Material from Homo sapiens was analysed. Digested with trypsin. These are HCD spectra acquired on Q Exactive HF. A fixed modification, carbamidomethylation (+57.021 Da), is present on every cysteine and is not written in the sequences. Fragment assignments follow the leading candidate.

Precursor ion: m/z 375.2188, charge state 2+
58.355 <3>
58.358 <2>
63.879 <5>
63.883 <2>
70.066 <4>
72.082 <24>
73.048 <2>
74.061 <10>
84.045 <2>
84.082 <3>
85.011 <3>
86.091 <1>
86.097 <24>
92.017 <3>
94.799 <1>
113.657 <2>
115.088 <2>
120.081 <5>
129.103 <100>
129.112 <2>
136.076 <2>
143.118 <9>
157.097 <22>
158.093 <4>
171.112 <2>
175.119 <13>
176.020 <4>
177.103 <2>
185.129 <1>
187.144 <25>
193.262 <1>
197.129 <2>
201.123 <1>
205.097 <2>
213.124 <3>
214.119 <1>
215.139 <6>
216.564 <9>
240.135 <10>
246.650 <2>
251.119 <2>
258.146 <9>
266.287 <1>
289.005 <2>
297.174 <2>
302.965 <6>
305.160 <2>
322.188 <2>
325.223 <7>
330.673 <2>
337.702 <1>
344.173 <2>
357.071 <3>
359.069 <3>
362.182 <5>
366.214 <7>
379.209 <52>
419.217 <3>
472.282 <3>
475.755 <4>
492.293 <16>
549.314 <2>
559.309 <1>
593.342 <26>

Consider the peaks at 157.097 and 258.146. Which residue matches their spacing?
The difference is 101.049, which corresponds to threonine (T), residue mass 101.048.

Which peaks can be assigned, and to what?
175.119 y1 +R
322.188 y2 +F
379.209 y3 +G
492.293 y4 +L
246.650 y4^2+
593.342 y5 +T
297.174 y5^2+
157.097 b2 +GV
258.146 b3 +T
158.093 y1-NH3
305.160 y2-NH3
362.182 y3-NH3
337.702 y6-H2O^2+
240.135 b3-H2O
129.103 a2
366.214 prec-H2O^2+
143.118 int LG-CO
171.112 int LG
177.103 int GF-CO
187.144 int TL-CO
197.129 int TL-H2O
201.123 int VT
205.097 int GF
215.139 int TL
72.082 immonium V
74.061 immonium T
86.097 immonium L/I
120.081 immonium F

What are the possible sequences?
GVTLGFR - near certain

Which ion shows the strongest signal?
The peak at m/z 129.103 is assigned to a2, which represents the first 2 residues (GV), charge 1+, minus CO.

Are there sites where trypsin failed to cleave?
No.

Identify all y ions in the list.
y1, y2, y3, y4 and y5.